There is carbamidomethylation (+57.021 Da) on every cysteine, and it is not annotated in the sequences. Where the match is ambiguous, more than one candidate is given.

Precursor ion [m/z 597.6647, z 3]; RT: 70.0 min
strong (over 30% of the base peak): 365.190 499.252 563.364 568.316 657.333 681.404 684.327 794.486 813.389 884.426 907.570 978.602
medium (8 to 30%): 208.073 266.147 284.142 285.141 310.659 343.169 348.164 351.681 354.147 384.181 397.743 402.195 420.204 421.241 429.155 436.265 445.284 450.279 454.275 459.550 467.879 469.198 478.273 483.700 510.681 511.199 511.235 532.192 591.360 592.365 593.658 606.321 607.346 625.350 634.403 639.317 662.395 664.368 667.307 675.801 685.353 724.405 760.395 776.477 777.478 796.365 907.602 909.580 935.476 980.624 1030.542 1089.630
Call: KGESPWQALILNHLGK
Chance of being right: 99%
Close rivals: none
Modifications: none; Formula: C82H131N23O22; Calculated monoisotopic mass: 1789.9839 Da; Mass error: -6.5 ppm; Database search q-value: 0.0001; Precursor neutral mass: 1789.972 Da; Order not shown by the fragments: K1-S4, H13-K16
Interpreted peaks:
343.169 → b6 2+
365.190 → LNH internal
384.181 → b4-H2O
397.743 → y7 2+
402.195 → b4
436.265 → y4-H2O
454.275 → y4
478.273 → ILNH internal
499.252 → b5
568.316 → y5
664.368 → y6-NH3
667.307 → b6-H2O
681.404 → y6
794.486 → y7
796.365 → b7-NH3
813.389 → b7
884.426 → b8
907.570 → y8
978.602 → y9
1089.630 → y10-NH3

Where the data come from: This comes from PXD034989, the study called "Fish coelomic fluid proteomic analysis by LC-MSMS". The protease here was trypsin. The experiment used timsTOF Pro as its mass spectrometer.